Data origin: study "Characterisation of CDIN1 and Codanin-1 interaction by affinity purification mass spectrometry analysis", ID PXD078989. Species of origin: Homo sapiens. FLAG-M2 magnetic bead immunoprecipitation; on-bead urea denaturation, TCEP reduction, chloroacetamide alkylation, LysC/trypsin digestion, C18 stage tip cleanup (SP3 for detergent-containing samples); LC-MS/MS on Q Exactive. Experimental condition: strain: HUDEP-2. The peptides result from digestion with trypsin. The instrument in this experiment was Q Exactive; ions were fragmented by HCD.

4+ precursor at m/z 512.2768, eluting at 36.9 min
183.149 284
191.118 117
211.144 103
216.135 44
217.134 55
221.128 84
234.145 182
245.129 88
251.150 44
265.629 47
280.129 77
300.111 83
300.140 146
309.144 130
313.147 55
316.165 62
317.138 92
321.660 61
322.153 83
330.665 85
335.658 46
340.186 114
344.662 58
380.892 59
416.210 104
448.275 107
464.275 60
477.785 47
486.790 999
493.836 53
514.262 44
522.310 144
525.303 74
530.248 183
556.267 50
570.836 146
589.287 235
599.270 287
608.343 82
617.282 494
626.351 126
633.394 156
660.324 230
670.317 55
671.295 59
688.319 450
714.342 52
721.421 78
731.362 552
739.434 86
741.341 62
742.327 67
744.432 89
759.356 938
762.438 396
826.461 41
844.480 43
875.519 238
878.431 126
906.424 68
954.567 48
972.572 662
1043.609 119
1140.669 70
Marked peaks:
| m/z | ion |
|---|---|
| 234.145 | y2 +SK |
| 448.275 | y4 +TI |
| 633.394 | y5 +K(+57.02) |
| 762.438 | y6 +E |
| 875.519 | y7 +I |
| 972.572 | y8 +P |
| 486.790 | y8++ |
| 1043.609 | y9 +A |
| 522.310 | y9++ |
| 1140.669 | y10 +P |
| 570.836 | y10++ |
| 380.892 | y10+++ |
| 317.138 | b2 +C(+57.02)R |
| 416.210 | b3 +V |
| 530.248 | b4 +N |
| 265.629 | b4++ |
| 617.282 | b5 +S |
| 309.144 | b5++ |
| 688.319 | b6 +A |
| 344.662 | b6++ |
| 759.356 | b7 +A |
| 906.424 | b8 +F |
| 216.135 | y2-H2O |
| 954.567 | y8-H2O |
| 477.785 | y8-H2O++ |
| 300.111 | b2-NH3 |
| 599.270 | b5-H2O |
| 300.140 | b5-H2O++ |
| 671.295 | b6-NH3 |
| 335.658 | b6-H2O++ |
| 741.341 | b7-H2O |
| 742.327 | b7-NH3 |
| 589.287 | a5 |
| 660.324 | a6 |
| 731.362 | a7 |
| 878.431 | a8 |
| 183.149 | int(PI-CO) |
| 211.144 | int(PI) |
| 217.134 | int(FP-CO) |
| 245.129 | int(FP) |
| 316.165 | int(AFP) |
| 340.186 | int(PIE) |
| 525.303 | int(PIEK(+57.02)) |
| 626.351 | int(PIEK(+57.02)T) |
| 739.434 | int(PIEK(+57.02)TI) |
Interpretation: C(+57.02)RVNSAAFPAPIEK(+57.02)TISK
Estimated confidence: very likely, 90%
Formula: C89H148N26O27S
Bonds covered: 14 of 17
Precursor neutral mass: 2045.078 Da